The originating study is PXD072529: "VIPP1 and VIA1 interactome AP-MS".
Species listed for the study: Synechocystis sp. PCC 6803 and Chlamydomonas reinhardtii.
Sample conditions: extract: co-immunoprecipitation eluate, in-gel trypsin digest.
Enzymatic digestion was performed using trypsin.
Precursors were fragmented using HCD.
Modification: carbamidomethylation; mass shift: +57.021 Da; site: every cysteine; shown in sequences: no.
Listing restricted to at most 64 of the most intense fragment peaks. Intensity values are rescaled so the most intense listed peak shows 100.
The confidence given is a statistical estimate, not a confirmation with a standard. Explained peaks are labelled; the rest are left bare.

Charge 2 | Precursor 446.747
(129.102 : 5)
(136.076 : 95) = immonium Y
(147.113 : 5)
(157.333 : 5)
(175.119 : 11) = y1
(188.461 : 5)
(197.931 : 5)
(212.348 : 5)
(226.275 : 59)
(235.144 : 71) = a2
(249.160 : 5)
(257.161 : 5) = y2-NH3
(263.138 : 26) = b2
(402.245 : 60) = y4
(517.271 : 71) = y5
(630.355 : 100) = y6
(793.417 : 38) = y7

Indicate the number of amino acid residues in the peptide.
8 residues.

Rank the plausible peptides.
VYIDGAVR - confident